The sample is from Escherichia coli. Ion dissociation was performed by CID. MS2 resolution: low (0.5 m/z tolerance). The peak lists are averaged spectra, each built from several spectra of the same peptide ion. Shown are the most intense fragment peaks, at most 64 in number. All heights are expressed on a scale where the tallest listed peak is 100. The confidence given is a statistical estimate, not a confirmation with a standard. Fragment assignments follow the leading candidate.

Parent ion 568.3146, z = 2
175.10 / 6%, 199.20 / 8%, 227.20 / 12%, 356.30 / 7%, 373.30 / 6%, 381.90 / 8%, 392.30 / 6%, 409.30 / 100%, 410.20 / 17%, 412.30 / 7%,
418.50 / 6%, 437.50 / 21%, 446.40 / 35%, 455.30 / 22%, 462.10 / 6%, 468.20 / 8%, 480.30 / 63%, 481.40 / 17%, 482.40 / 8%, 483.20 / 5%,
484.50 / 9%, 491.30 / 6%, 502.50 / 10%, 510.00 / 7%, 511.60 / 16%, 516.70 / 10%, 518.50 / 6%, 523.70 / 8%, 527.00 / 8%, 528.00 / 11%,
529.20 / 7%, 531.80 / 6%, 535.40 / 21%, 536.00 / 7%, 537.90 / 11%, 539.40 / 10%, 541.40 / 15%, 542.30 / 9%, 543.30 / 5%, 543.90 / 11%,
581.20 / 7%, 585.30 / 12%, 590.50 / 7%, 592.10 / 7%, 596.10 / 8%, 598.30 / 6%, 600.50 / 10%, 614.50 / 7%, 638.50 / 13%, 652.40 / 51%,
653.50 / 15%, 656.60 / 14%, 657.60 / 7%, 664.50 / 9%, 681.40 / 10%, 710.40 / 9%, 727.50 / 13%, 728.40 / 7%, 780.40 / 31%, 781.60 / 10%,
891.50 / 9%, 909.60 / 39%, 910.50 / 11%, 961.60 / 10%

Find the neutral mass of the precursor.
Using (m/z − 1.00728) × 2, the mass is 1134.615 Da.

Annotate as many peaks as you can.
y1 +R = 175.10, y3 +PH = 409.30, y4 +A = 480.30, y6 +TA = 652.40, y7 +Q = 780.40, y8 +E = 909.60, y8^2 = 455.30, b2 +LL = 227.20, b3 +E = 356.30, b4 +Q = 484.50, b5 +T = 585.30, b6 +A = 656.60, b7 +A = 727.50, b9 +PH = 961.60, y3-NH3 = 392.30, y8-H2O = 891.50, y8-H2O^2 = 446.40, b6-H2O = 638.50, b7-NH3 = 710.40, a2 = 199.20, y3 13C = 410.20, y4 13C = 481.40, y6 13C = 653.50, b6 13C = 657.60, b7 13C = 728.40, y7 13C = 781.60, y8 13C = 910.50

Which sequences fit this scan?
LLEQTAAPHR
Confidence: 0.99

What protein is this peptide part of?
Sensor protein KdpD (kdpD, P21865), residues 13 to 22.

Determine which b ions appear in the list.
b2, b3, b4, b5, b6, b7 and b9.